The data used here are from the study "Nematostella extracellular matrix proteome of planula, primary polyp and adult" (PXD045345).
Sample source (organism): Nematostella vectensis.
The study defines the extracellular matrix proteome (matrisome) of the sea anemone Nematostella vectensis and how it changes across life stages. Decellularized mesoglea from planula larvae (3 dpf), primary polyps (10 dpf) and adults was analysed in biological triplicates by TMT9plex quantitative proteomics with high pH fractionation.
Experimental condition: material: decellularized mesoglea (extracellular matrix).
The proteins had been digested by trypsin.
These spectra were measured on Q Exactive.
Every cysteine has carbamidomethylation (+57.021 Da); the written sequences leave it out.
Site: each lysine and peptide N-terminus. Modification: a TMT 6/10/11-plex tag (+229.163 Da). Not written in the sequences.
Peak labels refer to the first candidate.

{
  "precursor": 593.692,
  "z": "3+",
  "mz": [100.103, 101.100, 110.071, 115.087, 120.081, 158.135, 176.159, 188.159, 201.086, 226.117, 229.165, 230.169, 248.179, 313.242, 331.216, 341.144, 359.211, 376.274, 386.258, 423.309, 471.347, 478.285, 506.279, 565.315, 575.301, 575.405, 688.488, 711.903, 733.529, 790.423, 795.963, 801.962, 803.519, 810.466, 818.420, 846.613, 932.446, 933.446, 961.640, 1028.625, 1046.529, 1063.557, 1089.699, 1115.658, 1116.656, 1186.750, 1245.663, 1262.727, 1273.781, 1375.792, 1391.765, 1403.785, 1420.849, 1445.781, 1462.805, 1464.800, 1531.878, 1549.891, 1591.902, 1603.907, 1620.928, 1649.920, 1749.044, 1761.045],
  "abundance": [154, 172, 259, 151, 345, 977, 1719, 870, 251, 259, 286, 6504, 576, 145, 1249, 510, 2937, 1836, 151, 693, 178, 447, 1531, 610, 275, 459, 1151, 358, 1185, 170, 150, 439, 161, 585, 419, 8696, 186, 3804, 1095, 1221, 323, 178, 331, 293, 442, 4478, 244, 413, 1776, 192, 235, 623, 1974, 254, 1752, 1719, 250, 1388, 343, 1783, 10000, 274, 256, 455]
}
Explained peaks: y3 at 846.61, whole tag at 230.17, y6 at 1186.75, b6 at 933.45, b1 at 359.21, y8 at 1420.85, y1 at 376.27, y7 at 1273.78, b2 at 506.28, a1 at 331.22, y2 at 733.53, y4 at 961.64, b8 at 1403.79, a3 at 565.32, internal PQD at 341.14, a2 at 478.29, b5 at 818.42, immonium F at 120.08, y5 at 1089.70, b7 at 1046.53, b3-H2O at 575.30, internal PQ at 226.12, a8 at 1375.79, internal IK at 471.35, a5 at 790.42
Top hit: EFSPQDIKK - 99%
Mods: only the fixed ones
Calculated mass: 1778.0547 Da
Bonds covered: 8 of 8
Organism: Nematostella vectensis
Measured neutral mass: 1778.054 Da
Residues the ladder does not order: none